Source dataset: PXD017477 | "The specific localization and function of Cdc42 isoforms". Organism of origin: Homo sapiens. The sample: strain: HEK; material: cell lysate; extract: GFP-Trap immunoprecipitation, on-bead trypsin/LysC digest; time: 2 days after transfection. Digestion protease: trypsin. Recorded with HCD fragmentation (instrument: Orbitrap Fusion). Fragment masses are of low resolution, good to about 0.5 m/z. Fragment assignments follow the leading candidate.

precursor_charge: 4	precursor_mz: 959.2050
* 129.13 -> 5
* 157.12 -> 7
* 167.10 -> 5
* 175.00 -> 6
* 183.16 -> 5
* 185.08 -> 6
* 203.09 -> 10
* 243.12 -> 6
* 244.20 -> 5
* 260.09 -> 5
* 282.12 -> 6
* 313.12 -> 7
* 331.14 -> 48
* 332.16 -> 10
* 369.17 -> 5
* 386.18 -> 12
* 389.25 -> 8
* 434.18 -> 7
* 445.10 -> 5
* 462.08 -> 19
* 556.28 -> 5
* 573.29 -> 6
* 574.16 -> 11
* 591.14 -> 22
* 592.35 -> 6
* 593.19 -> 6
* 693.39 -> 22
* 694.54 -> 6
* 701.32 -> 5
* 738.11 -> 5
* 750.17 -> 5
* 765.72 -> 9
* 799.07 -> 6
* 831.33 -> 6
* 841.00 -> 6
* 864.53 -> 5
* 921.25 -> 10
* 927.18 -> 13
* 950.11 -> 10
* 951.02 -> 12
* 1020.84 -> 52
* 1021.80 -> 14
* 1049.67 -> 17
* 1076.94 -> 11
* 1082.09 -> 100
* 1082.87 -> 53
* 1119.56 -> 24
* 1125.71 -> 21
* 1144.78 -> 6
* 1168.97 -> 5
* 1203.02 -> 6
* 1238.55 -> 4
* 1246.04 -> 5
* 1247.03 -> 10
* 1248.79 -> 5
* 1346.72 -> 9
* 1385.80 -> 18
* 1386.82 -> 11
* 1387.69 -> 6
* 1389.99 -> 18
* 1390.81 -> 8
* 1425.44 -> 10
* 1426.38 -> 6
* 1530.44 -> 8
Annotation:
m/z 129.13: y(1)-H2O
m/z 175.00: a(2)
m/z 185.08: b(2)-H2O
m/z 203.09: b(2)
m/z 313.12: b(3)-H2O
m/z 331.14: b(3)
m/z 386.18: y(3)-H2O
m/z 434.18: a(4)
m/z 445.10: b(4)-NH3
m/z 462.08: b(4)
m/z 574.16: b(5)-NH3
m/z 591.14: b(5)
m/z 693.39: y(14)++
m/z 750.17: y(15)++
m/z 831.33: y(25)+++
m/z 927.18: y(28)+++
m/z 1020.84: y(31)+++
m/z 1049.67: y(32)+++
m/z 1082.09: y(33)+++
m/z 1144.78: y(11)
m/z 1246.04: y(25)++
m/z 1385.80: y(14)
m/z 1386.82: y(14) isotope
m/z 1389.99: y(28)++
m/z 1425.44: y(29)++
m/z 1530.44: y(31)++
Likeliest peptide: SDQMEPSPLASSLSDTNKDSTGSLPGSGSTHGTSLKEK
How sure: strong
Elemental formula: C156H257N45O65S
Calculated mass: 3832.7909 Da
Backbone bonds with an ion: 12 of 37
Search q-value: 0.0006
Source protein: Nuclear receptor coactivator 2 (NCOA2, Q15596)
Protein's organism: Homo sapiens
Observed mass: 3832.791 Da